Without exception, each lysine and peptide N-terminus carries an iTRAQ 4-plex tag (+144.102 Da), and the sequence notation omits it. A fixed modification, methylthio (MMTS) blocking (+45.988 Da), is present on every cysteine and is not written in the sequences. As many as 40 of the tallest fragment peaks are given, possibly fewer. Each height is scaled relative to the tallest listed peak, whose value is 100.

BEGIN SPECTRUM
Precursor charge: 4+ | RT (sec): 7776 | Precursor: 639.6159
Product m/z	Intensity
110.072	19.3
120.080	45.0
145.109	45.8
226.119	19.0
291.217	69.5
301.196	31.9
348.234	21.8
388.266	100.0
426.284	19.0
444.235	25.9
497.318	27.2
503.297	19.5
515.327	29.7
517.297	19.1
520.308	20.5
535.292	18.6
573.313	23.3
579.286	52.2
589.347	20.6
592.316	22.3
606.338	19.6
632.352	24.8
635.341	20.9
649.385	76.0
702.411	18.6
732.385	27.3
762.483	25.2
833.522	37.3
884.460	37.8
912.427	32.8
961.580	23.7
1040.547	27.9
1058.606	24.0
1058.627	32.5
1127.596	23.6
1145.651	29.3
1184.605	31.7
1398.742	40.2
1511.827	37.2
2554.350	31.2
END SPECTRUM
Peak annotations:
649.385,y4
762.483,y5
833.522,y6
961.580,y7
1058.627,y8
1145.651,y9
579.286,b4
912.427,b7
1184.605,b8
606.338,int. AFDK
120.080,immonium F
145.109,whole tag
Best match: ATFDAFDKLISPQAIAMKR (99%)
PTMs: only the fixed ones | Precursor error: +1.5 ppm | Intensity explained: 35% | Backbone bonds with an ion: 9 of 18 | Protein match: Small ribosomal subunit protein uS5 (rpsE, B5ELZ6) | Location: 143-161 | Species: Acidithiobacillus ferrooxidans | Neutral mass: 2554.434 Da

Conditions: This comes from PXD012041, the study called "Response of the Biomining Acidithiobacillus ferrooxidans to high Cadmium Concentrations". The sample was prepared from Acidithiobacillus ferrooxidans ATCC 53993. Recorded for this sample: strain: ATCC 53993; material: cells; itraq mix: control (114), adapted to 100 mM CdSO4 (115), 60 min shock in 75 mM CdSO4 (116). The enzyme used for digestion was trypsin. Mass spectrometer: TripleTOF 5600.